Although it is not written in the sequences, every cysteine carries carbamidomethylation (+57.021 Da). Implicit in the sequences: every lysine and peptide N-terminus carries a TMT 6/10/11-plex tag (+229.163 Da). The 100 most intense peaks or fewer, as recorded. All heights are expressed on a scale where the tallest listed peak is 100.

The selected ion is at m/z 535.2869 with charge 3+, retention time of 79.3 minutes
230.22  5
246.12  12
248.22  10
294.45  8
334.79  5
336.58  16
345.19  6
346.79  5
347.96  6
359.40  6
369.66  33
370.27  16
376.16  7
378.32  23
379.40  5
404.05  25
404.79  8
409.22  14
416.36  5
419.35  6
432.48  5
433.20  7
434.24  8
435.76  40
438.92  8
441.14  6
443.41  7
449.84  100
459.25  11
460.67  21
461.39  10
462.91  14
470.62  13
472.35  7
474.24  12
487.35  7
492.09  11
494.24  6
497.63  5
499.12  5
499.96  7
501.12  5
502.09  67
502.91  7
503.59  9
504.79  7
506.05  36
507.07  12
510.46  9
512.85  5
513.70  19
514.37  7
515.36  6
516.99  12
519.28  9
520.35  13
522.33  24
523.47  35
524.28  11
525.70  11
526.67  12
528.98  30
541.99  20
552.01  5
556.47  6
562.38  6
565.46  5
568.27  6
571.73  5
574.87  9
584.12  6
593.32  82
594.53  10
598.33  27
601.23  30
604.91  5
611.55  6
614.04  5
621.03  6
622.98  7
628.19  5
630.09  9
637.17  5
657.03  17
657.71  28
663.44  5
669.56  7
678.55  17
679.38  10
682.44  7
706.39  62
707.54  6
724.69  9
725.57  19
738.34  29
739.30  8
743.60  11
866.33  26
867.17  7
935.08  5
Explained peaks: 449.84 is b5^2, 593.32 is y5, 502.09 is y8^2, 706.39 is y6, 506.05 is b6^2, 369.66 is b4^2, 601.23 is b3, 738.34 is b4, 598.33 is b8^2, 866.33 is y7, 522.33 is y4, 541.99 is b7^2, 409.22 is y3, 246.12 is y2, 739.30 is b4 M+1, 867.17 is y7 M+1, 472.35 is b2, 707.54 is y6 M+1
Sequence: EIEHCLALYAR 0.99
Elemental formula: C68[13C]4H115N18[15N]O20S | Calculated monoisotopic mass: 1602.8391 Da | Precursor mass error: -0.1 ppm | Bonds covered: 8 of 10 | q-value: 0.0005 | From protein: YgeY family selenium metabolism-linked hydrolase (PAPYR_7431, A0ABQ8UGZ3) | Residues: 494-504 | Species: Paratrimastix pyriformis

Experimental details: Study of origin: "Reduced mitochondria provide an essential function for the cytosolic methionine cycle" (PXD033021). Origin (species): Paratrimastix pyriformis. Sample details: material: cells; tmt channels: differential centrifugation subcellular fractions (LOPIT). Digest: trypsin. The instrument in this experiment was Orbitrap Fusion; ions were fragmented by CID. Fragment tolerance: 0.5 m/z.